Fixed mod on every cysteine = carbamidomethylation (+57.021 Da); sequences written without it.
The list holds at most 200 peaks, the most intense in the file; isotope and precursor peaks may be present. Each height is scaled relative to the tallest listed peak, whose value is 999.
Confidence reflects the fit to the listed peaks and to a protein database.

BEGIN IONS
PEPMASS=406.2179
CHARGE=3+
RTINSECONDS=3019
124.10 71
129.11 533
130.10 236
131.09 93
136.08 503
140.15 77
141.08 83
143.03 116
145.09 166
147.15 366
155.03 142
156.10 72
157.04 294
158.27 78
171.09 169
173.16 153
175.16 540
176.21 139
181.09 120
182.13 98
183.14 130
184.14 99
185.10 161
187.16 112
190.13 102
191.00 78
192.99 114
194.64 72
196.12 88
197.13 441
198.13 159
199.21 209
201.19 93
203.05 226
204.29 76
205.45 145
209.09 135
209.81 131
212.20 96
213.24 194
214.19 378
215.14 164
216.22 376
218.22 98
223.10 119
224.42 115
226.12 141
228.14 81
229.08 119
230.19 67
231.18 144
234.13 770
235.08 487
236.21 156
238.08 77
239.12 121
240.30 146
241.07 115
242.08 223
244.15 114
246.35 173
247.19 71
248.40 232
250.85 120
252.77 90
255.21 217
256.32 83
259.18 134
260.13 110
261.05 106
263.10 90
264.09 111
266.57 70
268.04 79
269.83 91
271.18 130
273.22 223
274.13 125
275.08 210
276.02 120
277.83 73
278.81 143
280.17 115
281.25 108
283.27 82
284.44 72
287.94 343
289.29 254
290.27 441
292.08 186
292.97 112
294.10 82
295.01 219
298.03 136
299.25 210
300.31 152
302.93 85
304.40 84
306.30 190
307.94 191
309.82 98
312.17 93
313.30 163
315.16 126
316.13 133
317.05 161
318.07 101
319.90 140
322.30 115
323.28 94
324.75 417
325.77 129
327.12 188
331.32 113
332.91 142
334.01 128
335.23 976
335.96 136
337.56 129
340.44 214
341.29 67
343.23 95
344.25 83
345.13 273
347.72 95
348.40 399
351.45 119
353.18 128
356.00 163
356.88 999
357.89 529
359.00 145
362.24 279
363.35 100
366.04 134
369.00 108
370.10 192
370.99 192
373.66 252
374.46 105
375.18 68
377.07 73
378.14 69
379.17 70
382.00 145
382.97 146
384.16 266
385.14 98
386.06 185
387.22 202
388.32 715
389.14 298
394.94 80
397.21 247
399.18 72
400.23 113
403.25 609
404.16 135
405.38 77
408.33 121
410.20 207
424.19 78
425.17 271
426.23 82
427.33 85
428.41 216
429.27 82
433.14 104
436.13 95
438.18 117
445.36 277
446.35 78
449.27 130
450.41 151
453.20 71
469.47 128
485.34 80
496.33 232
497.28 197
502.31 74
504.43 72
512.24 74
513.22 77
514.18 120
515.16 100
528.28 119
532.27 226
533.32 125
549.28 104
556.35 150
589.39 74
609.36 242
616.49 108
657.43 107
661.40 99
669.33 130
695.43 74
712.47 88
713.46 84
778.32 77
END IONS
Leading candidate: GRLTQEEIDR (prob. 0.99)
Modified residues: none
Molecular formula: C49H85N17O19
Monoisotopic mass: 1215.6208 Da
Precursor error: +9.1 ppm
Share of listed intensity explained: 8%
Bond coverage: 6 of 9
Organism: Saccharomyces cerevisiae
Assignments:
  175.16 y1
  214.19 b2
  290.27 y2
  403.25 y3
  404.16 y3 M+1
  502.31 y8^2
  532.27 y4
  556.35 b5
  661.40 y5

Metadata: Species sampled: Saccharomyces cerevisiae. Proteolysis: trypsin. The spectra were recorded on Orbitrap Fusion Lumos. Expect fragment mass errors of up to 0.5 m/z.